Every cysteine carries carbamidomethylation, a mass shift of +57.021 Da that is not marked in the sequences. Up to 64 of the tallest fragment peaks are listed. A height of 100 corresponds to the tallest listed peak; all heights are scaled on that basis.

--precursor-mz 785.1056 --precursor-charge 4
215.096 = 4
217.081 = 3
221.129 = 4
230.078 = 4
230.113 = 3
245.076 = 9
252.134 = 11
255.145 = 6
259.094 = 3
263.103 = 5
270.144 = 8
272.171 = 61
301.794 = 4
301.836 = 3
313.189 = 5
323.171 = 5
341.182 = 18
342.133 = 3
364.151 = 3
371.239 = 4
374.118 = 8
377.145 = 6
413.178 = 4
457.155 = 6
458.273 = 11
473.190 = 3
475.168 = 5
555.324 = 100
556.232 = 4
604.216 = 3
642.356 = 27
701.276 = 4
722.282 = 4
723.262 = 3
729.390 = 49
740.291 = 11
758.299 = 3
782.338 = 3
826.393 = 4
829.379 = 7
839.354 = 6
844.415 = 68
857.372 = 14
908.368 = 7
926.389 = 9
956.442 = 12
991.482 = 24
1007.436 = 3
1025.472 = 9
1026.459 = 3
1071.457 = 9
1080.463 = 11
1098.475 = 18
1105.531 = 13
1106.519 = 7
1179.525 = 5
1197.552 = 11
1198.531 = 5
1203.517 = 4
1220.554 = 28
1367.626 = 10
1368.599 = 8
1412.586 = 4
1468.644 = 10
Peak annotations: y2 +PR = 272.171; y3 +V = 371.239; y4 +S = 458.273; y5 +P = 555.324; y6 +S = 642.356; y7 +S = 729.390; y8 +D = 844.415; y9 +F = 991.482; y10 +N = 1105.531; y11 +D = 1220.554; y12 +F = 1367.626; b3 +ATP = 270.144; b4 +A = 341.182; b14 = 1098.475; b15 +V = 1197.552; y2-NH3 = 255.145; y4-NH3^2 = 221.129; y11-NH3 = 1203.517; b3-H2O = 252.134; b4-H2O = 323.171; b14-H2O = 1080.463; a4 = 313.189; int DE-CO = 217.081; int DN = 230.078; int DE = 245.076; int EE = 259.094; int FD = 263.103; int TFD = 364.151; int DEE = 374.118; int FDN = 377.145; int PGSGN = 413.178; int VDEE = 473.190; int DEET = 475.168
Proposed peptide: ATPAPGSGNGSGSGVVDEETFDNFDSSPSVPR
Estimated probability: 99%
Formula: C131H197N37O53
Monoisotopic mass: 3136.3857 Da
Precursor error: +2.4 ppm
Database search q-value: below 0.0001
Protein match: Phosphopantothenate-cysteine ligase (SMACR_05243, A0A8S8ZTD0)
Position in protein: 239-270
Organism: Sordaria macrospora

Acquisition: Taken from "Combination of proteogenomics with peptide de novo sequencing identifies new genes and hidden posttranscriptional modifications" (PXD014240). The specimen is from Sordaria macrospora. The digest was prepared with trypsin.